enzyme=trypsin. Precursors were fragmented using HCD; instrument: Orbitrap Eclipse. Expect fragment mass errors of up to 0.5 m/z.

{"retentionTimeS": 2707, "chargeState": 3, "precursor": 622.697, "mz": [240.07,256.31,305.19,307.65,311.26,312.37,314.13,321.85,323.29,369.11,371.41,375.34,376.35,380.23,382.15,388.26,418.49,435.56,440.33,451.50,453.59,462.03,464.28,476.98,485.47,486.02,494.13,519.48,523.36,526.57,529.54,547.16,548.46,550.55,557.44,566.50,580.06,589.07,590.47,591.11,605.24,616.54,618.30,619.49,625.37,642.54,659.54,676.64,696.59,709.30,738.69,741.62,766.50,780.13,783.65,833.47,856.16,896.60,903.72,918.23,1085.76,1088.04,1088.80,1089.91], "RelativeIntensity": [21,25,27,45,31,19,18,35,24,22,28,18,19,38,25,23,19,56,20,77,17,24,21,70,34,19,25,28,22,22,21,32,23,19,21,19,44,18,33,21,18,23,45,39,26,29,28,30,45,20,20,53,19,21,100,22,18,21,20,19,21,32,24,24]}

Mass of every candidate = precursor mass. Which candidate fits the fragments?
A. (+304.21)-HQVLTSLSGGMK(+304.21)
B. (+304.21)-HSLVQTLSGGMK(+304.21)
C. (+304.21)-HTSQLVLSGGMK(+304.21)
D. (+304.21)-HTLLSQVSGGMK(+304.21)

Chosen: B ((+304.21)-HSLVQTLSGGMK(+304.21)). How many b and y ions does each candidate match? 6 for A, 11 for B, 6 for C and 5 for D.

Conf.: 95%
Annotated peaks: b3^2 321.85, b4^2 371.41, b5^2 435.56, y1 451.50, b6-H2O^2 476.98, b6^2 486.02, b2 529.54, b3 642.54, y4 696.59, b4 741.62, y5 783.65, y6 896.60